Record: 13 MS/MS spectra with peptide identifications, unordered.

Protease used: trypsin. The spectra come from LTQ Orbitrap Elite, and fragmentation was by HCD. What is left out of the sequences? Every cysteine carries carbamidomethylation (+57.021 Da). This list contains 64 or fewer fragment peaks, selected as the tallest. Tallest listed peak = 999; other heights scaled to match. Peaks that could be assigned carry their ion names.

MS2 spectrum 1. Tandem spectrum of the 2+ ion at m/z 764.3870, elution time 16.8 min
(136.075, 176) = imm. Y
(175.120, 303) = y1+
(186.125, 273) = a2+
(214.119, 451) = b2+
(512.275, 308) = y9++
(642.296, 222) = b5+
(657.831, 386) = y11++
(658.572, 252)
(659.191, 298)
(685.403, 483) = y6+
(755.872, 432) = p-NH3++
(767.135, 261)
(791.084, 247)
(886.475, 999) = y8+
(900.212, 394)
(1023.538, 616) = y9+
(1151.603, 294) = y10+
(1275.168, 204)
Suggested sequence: NVYQHSNPSQVVR
How sure: 99%

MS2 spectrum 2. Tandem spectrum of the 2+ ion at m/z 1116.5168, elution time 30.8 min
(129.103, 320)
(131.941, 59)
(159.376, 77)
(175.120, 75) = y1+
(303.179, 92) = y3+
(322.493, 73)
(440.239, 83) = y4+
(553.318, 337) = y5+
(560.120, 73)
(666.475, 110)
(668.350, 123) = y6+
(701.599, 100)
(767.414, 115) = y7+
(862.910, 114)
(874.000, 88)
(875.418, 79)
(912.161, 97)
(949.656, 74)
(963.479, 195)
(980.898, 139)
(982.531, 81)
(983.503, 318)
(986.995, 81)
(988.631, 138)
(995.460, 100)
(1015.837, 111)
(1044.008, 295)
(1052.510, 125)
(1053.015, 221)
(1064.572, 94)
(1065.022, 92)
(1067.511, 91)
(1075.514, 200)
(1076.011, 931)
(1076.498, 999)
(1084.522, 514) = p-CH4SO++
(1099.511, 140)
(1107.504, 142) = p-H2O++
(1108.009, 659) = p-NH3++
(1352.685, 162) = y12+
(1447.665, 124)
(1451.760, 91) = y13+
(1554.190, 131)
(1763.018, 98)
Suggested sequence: QDAGM(ox)FDVSHM(ox)TIVDLHGAR
How sure: 90%

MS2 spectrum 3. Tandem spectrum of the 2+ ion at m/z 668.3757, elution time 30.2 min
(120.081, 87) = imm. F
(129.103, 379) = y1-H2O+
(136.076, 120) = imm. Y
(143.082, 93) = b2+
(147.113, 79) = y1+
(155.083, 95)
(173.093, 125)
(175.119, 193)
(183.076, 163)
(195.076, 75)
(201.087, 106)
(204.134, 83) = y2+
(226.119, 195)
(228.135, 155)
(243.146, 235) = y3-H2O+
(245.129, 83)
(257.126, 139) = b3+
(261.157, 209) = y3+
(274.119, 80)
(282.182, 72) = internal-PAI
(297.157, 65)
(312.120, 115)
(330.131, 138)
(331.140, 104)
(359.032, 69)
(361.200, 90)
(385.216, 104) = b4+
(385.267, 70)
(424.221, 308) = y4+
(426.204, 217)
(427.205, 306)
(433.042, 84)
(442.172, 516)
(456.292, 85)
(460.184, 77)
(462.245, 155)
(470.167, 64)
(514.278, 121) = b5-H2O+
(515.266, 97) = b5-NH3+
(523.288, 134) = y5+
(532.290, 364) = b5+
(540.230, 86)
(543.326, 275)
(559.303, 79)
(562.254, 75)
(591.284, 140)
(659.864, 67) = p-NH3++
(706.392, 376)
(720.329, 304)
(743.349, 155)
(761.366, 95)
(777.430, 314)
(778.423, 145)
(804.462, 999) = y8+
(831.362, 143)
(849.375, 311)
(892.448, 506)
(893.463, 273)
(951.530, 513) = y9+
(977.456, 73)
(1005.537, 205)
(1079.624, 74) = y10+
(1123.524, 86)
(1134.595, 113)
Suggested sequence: AANKFPAIVYGGK
How sure: 99%

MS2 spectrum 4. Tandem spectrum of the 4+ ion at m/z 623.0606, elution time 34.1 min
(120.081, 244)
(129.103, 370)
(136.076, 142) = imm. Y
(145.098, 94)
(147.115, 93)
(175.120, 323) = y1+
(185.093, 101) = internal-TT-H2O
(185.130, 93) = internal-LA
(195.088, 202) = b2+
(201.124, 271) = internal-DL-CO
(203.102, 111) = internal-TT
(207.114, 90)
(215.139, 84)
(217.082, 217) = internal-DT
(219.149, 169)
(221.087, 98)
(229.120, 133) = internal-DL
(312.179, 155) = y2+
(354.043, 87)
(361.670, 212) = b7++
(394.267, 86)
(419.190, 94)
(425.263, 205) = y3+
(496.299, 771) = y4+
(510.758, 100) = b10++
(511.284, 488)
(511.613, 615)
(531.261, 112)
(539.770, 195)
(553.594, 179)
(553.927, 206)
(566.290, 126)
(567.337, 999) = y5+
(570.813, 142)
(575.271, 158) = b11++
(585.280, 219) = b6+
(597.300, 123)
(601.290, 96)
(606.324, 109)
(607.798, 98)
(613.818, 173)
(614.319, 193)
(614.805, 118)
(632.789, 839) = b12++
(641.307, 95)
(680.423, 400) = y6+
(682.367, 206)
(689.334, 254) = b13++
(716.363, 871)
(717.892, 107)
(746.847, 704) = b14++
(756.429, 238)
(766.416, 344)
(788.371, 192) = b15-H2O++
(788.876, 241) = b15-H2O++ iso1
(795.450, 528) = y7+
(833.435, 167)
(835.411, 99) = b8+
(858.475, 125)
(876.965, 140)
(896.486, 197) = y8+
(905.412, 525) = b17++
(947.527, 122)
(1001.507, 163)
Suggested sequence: HGAYGVHLGQEDLDTTDLAAIHR
How sure: 99%

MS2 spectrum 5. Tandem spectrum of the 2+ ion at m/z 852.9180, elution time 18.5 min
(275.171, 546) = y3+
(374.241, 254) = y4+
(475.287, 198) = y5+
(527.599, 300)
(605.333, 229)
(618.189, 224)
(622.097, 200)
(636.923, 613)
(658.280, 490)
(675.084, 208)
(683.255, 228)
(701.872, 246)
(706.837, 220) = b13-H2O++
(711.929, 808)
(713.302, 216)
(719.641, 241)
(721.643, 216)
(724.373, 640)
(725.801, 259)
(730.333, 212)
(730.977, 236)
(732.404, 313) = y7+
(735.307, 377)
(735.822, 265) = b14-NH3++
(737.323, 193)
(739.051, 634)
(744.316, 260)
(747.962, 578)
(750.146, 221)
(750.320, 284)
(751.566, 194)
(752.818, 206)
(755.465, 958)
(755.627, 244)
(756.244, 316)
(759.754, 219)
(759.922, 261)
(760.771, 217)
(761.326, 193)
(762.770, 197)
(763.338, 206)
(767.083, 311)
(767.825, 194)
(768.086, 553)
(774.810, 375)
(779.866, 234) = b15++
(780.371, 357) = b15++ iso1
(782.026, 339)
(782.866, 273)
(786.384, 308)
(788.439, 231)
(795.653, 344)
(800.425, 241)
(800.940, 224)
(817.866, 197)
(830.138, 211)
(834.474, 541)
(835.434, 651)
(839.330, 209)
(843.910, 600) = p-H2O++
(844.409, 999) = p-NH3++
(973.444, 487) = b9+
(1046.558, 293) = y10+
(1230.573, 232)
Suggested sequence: SNERGDKADAWTVGAK
How sure: 90%

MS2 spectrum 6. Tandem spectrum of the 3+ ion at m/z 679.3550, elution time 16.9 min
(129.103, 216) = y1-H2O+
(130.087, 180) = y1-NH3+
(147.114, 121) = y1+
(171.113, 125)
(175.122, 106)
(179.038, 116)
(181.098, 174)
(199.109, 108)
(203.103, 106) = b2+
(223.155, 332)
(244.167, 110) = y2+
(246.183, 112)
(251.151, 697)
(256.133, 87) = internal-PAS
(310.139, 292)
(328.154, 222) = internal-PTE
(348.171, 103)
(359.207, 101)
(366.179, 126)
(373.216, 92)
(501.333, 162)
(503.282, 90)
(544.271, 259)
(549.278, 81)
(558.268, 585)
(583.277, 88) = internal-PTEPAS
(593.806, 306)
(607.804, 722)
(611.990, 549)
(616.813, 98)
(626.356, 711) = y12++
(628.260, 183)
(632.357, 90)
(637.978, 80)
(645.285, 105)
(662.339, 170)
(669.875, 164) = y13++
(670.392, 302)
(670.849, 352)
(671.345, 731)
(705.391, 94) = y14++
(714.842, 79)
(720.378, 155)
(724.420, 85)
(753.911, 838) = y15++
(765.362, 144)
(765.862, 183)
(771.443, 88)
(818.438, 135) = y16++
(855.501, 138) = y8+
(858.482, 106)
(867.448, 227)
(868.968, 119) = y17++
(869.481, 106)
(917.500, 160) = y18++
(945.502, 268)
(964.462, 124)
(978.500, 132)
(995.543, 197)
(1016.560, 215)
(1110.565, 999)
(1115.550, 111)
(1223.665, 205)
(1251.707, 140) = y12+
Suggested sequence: TTPTEPASPPTTPKPTSTPK
How sure: 99%

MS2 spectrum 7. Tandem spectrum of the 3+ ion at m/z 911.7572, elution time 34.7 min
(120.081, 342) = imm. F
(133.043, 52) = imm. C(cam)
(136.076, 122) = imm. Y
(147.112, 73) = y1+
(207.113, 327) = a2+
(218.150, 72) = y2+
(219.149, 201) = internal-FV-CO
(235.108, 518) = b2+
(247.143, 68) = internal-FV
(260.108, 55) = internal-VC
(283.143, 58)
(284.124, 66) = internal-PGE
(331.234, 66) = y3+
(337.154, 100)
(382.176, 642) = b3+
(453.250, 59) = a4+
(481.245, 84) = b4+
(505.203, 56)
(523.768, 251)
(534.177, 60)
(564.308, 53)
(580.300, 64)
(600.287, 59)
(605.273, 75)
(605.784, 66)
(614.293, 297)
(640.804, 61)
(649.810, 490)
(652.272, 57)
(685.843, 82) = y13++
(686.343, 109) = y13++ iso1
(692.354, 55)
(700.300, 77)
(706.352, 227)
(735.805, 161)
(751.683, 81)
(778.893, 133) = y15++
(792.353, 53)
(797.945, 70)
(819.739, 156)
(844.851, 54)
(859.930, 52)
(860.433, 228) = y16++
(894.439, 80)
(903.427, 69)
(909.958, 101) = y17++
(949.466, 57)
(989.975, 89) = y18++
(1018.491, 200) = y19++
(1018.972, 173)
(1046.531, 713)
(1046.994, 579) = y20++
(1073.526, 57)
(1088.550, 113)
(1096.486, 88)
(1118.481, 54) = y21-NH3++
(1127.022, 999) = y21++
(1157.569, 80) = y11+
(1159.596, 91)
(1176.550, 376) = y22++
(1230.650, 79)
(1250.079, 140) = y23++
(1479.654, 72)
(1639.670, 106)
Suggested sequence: AYFVCGGCVYSVGRPCASQPGEIAK
How sure: 99%

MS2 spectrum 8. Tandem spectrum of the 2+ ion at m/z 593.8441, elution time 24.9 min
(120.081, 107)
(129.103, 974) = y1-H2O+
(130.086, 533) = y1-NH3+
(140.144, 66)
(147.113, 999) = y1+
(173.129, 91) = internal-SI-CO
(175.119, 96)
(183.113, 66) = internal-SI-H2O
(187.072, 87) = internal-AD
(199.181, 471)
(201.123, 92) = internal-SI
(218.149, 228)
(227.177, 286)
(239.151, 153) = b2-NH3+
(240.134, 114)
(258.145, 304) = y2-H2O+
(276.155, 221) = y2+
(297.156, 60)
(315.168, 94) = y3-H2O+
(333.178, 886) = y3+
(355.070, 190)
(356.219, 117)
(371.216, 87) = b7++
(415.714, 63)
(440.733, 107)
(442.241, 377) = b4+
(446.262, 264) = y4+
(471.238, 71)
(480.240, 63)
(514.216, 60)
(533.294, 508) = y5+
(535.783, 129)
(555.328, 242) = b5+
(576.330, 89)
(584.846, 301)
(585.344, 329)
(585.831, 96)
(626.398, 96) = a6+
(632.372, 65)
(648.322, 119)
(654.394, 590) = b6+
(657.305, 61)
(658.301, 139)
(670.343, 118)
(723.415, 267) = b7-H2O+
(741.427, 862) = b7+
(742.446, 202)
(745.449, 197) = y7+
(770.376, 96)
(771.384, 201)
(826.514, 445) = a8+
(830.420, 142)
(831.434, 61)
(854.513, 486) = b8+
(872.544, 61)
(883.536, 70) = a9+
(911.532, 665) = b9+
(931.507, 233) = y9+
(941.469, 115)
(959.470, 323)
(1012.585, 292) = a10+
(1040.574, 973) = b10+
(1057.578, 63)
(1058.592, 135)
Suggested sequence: VRADLVSIGEK
How sure: 99%

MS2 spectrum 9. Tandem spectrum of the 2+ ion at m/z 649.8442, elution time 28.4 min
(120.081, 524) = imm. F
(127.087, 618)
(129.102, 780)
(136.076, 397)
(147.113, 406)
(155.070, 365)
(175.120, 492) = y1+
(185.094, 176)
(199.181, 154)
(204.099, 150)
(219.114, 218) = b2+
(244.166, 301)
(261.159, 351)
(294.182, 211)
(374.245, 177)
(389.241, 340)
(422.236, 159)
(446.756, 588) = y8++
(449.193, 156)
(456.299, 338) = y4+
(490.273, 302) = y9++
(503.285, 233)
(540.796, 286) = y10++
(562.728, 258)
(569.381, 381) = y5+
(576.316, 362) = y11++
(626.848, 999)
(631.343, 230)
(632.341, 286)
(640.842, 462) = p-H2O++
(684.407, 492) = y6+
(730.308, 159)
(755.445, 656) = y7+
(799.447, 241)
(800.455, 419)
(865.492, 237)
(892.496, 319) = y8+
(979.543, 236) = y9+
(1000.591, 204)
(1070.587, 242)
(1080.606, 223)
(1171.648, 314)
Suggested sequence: FATSHADIPALR
How sure: 99%

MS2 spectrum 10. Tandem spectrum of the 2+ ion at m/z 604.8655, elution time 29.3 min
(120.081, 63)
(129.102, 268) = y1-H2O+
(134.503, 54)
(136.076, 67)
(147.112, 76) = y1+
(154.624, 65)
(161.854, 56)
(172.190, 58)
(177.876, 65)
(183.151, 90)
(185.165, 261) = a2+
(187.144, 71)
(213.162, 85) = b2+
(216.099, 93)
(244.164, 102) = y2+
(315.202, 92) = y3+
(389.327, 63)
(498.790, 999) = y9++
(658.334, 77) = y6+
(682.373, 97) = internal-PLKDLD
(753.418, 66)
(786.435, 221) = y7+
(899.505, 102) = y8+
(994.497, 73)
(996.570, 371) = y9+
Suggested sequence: LVPLKDLDAPK
How sure: 99%

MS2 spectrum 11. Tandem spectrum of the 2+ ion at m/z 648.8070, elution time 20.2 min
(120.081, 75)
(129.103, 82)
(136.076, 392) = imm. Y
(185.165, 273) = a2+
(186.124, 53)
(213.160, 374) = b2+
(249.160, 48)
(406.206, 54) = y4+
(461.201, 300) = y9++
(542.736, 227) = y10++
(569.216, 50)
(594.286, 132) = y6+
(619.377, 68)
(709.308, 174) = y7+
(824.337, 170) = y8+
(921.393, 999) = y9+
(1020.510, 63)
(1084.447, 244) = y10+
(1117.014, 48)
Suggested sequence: VLYPDDSTSSGR
How sure: 99%

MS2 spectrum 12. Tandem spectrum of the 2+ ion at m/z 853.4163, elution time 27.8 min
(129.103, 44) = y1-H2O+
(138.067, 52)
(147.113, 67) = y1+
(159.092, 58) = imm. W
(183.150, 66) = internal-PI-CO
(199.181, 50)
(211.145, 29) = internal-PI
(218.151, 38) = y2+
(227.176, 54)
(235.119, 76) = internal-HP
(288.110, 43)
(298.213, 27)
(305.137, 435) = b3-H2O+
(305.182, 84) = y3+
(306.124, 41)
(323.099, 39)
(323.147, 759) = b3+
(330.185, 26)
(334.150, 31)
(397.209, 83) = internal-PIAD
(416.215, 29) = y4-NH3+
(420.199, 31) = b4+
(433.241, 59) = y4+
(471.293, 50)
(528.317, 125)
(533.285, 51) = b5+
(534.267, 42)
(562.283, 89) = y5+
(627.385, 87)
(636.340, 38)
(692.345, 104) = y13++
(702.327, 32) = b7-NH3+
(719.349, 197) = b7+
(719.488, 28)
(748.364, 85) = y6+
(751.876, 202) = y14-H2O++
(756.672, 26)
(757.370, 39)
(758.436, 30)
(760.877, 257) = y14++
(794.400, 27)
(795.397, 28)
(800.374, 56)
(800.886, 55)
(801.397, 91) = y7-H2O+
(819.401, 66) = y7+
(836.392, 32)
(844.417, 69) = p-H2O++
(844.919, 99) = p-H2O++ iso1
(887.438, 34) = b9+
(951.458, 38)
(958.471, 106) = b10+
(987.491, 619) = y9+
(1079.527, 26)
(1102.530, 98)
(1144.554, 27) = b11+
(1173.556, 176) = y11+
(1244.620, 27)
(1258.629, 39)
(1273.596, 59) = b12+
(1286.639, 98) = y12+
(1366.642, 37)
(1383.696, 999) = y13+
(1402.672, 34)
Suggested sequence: NAHPIADPAAWEQSAK
How sure: 99%

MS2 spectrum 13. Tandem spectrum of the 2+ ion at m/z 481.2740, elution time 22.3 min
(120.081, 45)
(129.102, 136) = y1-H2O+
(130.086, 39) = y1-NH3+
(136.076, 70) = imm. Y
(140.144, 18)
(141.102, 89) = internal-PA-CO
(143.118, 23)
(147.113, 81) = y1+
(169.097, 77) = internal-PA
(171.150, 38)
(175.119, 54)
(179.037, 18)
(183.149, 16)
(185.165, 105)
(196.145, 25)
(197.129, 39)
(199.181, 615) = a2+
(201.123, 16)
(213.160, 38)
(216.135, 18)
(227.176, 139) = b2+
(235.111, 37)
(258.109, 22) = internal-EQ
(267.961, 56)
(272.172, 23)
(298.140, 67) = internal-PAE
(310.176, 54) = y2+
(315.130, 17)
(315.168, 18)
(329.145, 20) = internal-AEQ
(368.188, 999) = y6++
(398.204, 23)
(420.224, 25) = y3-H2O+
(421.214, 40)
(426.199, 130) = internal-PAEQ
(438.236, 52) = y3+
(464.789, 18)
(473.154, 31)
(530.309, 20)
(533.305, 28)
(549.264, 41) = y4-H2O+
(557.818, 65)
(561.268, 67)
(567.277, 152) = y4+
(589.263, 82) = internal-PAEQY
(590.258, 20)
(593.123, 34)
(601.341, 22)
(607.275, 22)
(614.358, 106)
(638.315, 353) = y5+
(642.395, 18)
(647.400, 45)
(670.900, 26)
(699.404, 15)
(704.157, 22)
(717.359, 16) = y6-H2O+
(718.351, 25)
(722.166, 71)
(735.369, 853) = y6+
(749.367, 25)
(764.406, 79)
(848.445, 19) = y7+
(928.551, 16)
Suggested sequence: LLPAEQYK
How sure: 99%